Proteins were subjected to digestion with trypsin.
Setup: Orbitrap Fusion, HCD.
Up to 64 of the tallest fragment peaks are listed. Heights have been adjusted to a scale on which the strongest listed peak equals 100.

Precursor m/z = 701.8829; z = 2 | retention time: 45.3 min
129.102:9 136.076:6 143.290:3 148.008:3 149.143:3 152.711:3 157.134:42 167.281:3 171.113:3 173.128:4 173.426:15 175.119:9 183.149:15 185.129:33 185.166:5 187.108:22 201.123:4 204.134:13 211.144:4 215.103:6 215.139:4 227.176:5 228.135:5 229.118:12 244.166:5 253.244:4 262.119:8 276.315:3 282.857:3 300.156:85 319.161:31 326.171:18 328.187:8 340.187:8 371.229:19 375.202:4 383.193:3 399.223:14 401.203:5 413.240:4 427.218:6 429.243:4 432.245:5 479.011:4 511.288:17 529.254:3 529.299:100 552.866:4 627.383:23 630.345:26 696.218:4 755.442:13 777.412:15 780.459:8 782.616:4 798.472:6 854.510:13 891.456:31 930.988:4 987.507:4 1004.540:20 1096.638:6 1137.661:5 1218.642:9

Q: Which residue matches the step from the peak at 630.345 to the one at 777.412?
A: A residue mass of 147.068, that of phenylalanine (F), matches the observed gap of 147.067.

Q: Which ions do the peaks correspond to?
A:
204.134 y2+
319.161 y3+
432.245 y4+
529.299 y5+
630.345 y6+
777.412 y7+
891.456 y8+
1004.540 y9+
1218.642 y11+
185.129 b2+
300.156 b3+
399.223 b4+
129.102 y1-H2O+
187.108 y2-NH3+
987.507 y9-NH3+
157.134 a2+
371.229 a4+
183.149 internal PL-CO
201.123 internal LD-CO
211.144 internal PL
215.103 internal DV
228.135 internal LN
229.118 internal LD
262.119 internal NF
326.171 internal PLN[+0.9840]
328.187 internal LDV
375.202 internal LNF
383.193 internal PLN[+0.9840]G
427.218 internal TPLN[+0.9840]

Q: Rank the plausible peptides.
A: ALDVLNFTPLN[+0.9840]GK 99%

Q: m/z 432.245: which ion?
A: The identity of the m/z 432.245 peak is y4+: the last 4 residues (LNGK), charge 1+.

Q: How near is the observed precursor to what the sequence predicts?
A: Taking 701.8825 as the calculated m/z, the error equals +0.6 ppm.

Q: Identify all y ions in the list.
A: y2, y3, y4, y5, y6, y7, y8, y9 and y11.